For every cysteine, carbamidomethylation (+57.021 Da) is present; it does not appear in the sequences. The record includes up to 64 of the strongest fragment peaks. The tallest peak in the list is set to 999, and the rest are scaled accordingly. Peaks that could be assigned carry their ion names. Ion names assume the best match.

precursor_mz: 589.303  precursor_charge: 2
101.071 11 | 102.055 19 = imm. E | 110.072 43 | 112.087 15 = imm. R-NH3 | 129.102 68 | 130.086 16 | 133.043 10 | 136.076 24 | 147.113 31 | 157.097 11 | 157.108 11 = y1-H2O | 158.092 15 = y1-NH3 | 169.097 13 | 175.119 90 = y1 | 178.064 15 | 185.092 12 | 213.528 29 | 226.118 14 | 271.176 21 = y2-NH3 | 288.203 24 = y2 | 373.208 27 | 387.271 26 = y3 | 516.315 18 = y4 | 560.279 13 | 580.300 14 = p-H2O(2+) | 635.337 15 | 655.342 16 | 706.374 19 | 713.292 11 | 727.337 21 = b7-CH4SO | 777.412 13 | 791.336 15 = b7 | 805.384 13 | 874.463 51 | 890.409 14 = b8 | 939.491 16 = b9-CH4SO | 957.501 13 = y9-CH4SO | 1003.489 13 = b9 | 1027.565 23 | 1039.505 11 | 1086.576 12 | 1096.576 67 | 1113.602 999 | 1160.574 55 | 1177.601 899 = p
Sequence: RAASM(ox)EEVLR
Confidence: 0.90
Elemental formula: C47H84N16O17S | Theoretical neutral mass: 1176.5921 Da | Explained intensity: 43% | Backbone bonds with an ion: 4 of 9 | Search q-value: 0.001 | Measured neutral mass: 1176.591 Da

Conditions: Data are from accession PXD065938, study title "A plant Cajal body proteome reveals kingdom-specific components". The material is from Nicotiana benthamiana. Recorded for this sample: material: leaf; extract: streptavidin-enriched biotinylated proteins; treatment: biotin labelling; method: Q Exactive HF, top7; pooled peak list. Digested with trypsin. Multiply charged fragments may be listed at their singly charged m/z, since the data were charge-deconvoluted.